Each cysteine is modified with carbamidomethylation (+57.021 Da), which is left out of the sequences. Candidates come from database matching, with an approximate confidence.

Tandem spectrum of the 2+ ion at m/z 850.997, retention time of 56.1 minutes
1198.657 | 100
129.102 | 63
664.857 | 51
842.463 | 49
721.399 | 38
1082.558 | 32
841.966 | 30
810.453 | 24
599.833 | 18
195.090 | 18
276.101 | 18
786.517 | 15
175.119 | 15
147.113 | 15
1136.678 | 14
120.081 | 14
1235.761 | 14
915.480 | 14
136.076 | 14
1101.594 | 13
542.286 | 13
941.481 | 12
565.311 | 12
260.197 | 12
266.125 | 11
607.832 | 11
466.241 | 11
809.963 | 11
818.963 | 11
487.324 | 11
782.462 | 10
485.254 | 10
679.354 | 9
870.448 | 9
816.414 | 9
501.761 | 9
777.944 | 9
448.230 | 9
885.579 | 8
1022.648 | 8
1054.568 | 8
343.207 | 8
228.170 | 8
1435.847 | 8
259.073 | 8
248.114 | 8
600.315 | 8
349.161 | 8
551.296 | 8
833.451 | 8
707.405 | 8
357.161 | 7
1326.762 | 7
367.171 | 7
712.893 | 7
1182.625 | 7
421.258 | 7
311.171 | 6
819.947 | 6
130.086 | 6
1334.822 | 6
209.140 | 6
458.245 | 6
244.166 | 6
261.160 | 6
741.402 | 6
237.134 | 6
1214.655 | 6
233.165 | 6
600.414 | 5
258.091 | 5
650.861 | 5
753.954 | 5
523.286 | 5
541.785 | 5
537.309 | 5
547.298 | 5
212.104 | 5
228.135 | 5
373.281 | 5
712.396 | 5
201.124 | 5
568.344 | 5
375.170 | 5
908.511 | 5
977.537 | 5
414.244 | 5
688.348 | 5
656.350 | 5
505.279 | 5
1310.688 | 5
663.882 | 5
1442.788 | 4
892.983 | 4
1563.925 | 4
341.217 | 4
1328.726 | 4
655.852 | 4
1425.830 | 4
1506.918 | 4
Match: HGATVVNHVSVLNLLK 99%
Elemental formula: C76H129N23O21
Monoisotopic mass: 1699.9733 Da
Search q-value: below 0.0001
Protein: Glycerol-3-phosphate dehydrogenase (100113822, A0A7M7QC69)
Explained peaks: y1-H2O (129.102), y1-NH3 (130.086), y1 (147.113), b2 (195.090), int(TV) (201.124), int(HV-CO) (209.140), int(LN) (228.135), int(HV) (237.134), b3-H2O (248.114), y2 (260.197), b3 (266.125), int(LNL) (341.217), b4-H2O (349.161), b4 (367.171), y3 (373.281), b5-H2O (448.230), b9²⁺ (458.245), b5 (466.241), y4 (487.324), b10²⁺ (501.761), b11-H2O²⁺ (542.286), b6-H2O (547.298), b11²⁺ (551.296), b6 (565.311), y5 (600.414), b12²⁺ (607.832), b13-H2O²⁺ (655.852), b13-NH3²⁺ (656.350), b13²⁺ (664.857), b7 (679.354), b14-H2O²⁺ (712.396), b14-NH3²⁺ (712.893), b14²⁺ (721.399), y14²⁺ (753.954), b15²⁺ (777.944), y15²⁺ (782.462), y7 (786.517), b8 (816.414), y8 (885.579), b9 (915.480), y9 (1022.648), b11 (1101.594), y10 (1136.678), b12 (1214.655), y11 (1235.761), b13-H2O (1310.688), b13 (1328.726), y12 (1334.822), y13 (1435.847), y14 (1506.918), y15 (1563.925)

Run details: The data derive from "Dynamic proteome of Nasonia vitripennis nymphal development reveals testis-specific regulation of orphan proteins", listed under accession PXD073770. Taxon: Nasonia vitripennis. The digesting enzyme was trypsin. The instrument in this experiment was Q Exactive HF.